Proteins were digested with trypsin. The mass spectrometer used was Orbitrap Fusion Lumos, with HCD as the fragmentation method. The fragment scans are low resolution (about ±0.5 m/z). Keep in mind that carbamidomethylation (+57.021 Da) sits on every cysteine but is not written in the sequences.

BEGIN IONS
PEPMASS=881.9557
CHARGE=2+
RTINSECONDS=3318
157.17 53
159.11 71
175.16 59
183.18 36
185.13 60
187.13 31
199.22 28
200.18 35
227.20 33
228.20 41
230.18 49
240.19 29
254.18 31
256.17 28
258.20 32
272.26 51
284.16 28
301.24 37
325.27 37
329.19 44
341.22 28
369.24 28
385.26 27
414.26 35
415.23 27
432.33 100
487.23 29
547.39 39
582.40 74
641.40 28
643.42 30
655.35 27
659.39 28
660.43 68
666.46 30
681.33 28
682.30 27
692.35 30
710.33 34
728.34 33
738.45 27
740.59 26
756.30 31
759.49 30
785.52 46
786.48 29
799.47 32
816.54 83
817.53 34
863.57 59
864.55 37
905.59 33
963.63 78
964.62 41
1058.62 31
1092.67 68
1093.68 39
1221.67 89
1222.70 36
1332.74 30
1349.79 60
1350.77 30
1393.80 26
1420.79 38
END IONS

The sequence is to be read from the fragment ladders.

The 2+ precursor ion, m/z 881.9557, has neutral mass 1761.897 Da.

y ladder as read from the C-terminus, with water plus a proton (19.018) as the base:
y1 175.16: +156.14 = R
y 432.33: +257.17 = a mass that would fit A + W, or C(+57.02) + P, or E + K/Q, or R + T
y 547.39: +115.06 = D
y 660.43: +113.04 = L/I
y 759.49: +99.06 = V
y 816.54: +57.05 = G
y 963.63: +147.09 = F
y 1092.67: +129.04 = E
y 1221.67: +129.00 = E
y 1349.79: +128.12 = K/Q
y 1420.79: +71.00 = A
MH+ minus the last y ion: 342.11 = a mass that would fit R + W

b ladder as read from the N-terminus, with a proton (1.007) as the base:
b2 185.13: +184.12 = a mass that would fit A + L/I, or P + S
b3 272.26: +87.13 = S
b5 414.26: +142.00 = perhaps A + A

The complement of y 1420.79 lies 70.86 from b 272.26: A

What the steps support is <184.12>SAA(K/Q)EEFGVLD<257.17>R; they leave the rest open. L stands for leucine or isoleucine, which have the same mass.

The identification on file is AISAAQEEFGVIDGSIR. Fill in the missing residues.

184.12 = AI (calculated 184.121)
257.17 = GSI (calculated 257.138)
The whole peptide comes to 1761.890 Da, against 1761.897 measured.

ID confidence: 0.99
Assigned peaks:
157.17	a2
175.16	y1
185.13	b2
254.18	b3-H2O
272.26	b3
325.27	b4-H2O
414.26	b5
432.33	y4
547.39	y5
643.42	a7 or y6-NH3
660.43	y6
759.49	y7
816.54	y8
817.53	y8 isotope
963.63	y9
964.62	y9 isotope
1092.67	y10
1093.68	y10 isotope
1221.67	y11
1222.70	y11 isotope
1332.74	y12-NH3
1349.79	y12
1350.77	y12 isotope
1420.79	y13